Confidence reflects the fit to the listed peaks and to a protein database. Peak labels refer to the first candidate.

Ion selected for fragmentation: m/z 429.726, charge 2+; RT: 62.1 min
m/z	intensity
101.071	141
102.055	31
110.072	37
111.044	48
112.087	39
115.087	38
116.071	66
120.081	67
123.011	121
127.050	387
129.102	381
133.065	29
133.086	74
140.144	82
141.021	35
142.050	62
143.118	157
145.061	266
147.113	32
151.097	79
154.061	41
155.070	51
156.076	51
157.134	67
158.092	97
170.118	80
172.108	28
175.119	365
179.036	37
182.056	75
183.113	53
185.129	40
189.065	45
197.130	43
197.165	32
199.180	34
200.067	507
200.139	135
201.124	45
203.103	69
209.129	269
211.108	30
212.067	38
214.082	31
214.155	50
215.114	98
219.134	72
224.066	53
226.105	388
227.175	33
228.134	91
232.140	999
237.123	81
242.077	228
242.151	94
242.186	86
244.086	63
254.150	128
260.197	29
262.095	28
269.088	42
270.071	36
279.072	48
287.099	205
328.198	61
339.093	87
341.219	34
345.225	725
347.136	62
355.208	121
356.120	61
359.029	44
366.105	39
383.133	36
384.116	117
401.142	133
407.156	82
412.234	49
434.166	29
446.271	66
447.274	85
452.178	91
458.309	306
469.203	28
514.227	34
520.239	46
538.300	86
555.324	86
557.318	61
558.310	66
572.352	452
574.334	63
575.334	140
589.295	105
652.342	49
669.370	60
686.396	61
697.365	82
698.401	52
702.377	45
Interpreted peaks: 175.119 y1 | 232.140 y2 | 345.225 y3 | 458.309 y4 | 572.352 y5 | 686.396 y6 | 287.099 b2 | 401.142 b3 | 514.227 b4 | 158.092 y1-NH3 | 215.114 y2-NH3 | 328.198 y3-NH3 | 555.324 y5-NH3 | 669.370 y6-NH3 | 269.088 b2-H2O | 270.071 b2-NH3 | 383.133 b3-H2O | 384.116 b3-NH3 | 145.061 a1 | 341.219 NLL internal | 112.087 immonium R-NH3
Putative peptide: [+57.0215]-DNNLLGR
Estimated probability: 0.75
Other contenders: D[+57.0215]NNLLGR - 0.10
These differ only in where the modification sits.

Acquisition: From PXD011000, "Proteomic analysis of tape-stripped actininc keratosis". Origin (species): Homo sapiens. Experimental condition: material: skin stratum corneum (tape strip); clinical group: actinic keratosis lesion. Cleaved with trypsin. Acquired on Q Exactive with HCD.